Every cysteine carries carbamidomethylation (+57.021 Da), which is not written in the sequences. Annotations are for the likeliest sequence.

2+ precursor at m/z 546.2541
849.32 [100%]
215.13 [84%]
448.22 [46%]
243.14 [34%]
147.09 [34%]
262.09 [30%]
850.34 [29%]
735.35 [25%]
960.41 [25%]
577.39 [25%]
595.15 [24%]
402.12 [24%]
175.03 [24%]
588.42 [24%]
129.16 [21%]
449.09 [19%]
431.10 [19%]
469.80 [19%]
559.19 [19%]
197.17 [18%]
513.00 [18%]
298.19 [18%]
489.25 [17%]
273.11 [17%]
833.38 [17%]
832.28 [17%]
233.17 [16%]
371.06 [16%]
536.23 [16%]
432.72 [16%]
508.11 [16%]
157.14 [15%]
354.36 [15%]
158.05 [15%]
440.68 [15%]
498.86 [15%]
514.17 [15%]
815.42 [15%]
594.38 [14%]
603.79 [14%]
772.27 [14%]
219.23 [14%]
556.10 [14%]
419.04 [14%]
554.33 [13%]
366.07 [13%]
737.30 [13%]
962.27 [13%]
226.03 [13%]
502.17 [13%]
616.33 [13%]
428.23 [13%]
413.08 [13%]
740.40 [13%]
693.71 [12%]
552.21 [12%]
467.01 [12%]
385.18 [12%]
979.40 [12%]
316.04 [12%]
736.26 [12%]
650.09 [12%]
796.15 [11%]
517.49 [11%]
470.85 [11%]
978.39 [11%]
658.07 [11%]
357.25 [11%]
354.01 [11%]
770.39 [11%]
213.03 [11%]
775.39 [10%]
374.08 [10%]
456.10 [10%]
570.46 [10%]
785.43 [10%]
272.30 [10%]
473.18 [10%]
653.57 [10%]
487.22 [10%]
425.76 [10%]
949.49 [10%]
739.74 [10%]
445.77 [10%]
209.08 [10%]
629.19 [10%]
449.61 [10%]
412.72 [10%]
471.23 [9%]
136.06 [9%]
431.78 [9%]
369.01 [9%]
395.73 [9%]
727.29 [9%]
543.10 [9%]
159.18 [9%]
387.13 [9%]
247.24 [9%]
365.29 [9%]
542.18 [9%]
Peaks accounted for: 147.09 is y1 +K | 262.09 is y2 +D | 448.22 is y3 +W | 735.35 is y6 +SAE | 849.32 is y7 +N | 978.39 is y8 +E | 243.14 is b2 +LE | 357.25 is b3 +N | 960.41 is y8-H2O | 215.13 is a2 | 449.09 is y3 iso1 | 736.26 is y6 iso1 | 850.34 is y7 iso1
Peptide call: LENSAEWDK (99%)
Modified residues: none
Elemental formula: C47H70N12O18
Calculated monoisotopic mass: 1090.4931 Da
Error: +0.5 ppm
Share of listed intensity explained: 28%
Bonds covered: 6 of 8
Neutral mass: 1090.494 Da
Order not shown by the fragments: S4-E6

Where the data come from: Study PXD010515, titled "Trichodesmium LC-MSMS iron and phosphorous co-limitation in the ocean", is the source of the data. The specimen is from Trichodesmium erythraeum IMS101. Conditions of this sample: strain: IMS101. Enzyme used for proteolysis: trypsin. Mass spectrometer: Orbitrap Fusion. MS2 resolution: low (0.5 m/z tolerance).